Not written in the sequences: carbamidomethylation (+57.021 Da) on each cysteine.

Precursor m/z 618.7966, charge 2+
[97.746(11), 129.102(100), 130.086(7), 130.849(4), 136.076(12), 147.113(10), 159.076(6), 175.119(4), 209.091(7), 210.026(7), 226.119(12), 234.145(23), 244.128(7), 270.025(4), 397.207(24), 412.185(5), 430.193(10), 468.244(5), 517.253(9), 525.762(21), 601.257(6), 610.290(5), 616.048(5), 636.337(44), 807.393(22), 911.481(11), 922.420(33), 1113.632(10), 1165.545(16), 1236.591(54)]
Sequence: ADKDGNPAAYSK (prob. 0.99)
Molecular formula: C52H81N15O20
Calculated monoisotopic mass: 1235.5782 Da
Precursor mass error: +0.3 ppm
Bond coverage: 9 of 11
Protein: Dipeptidyl-peptidase (SAMN05444388_103407, A0A1M5LBB3)
Position in protein: 228-239
Protein's organism: Flavobacterium johnsoniae
Cleavage: one end was not made by the enzyme
Stretches of unproven order: G5-N6, P7-A8
What each peak is:
- y(1)-H2O, 129.10
- y(1)-NH3, 130.09
- immonium Y, 136.08
- y(1), 147.11
- a(2), 159.08
- y(2), 234.15
- DK internal, 244.13
- y(3), 397.21
- b(4)-H2O, 412.19
- b(4), 430.19
- y(4), 468.24
- y(10)-NH3 2+, 517.25
- y(10) 2+, 525.76
- b(6), 601.26
- y(6), 636.34
- y(8), 807.39
- y(9), 922.42
- y(11), 1165.55
- precursor, 1236.59

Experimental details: The sample analysed here came from Flavobacterium johnsoniae. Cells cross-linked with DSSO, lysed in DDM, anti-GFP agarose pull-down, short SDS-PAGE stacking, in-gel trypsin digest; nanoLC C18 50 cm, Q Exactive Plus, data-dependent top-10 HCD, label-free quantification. Sample details: strain: CJ1827 (streptomycin-resistant derivative of ATCC 17061); material: cell lysate; medium: Casitone Yeast Extract (CYE); extract: anti-GFP co-immunoprecipitation after DSSO cross-linking. Proteolytic enzyme: trypsin. Note that the instrument was Q Exactive Plus. The software merged each recognised isotope cluster into one peak at charge 1.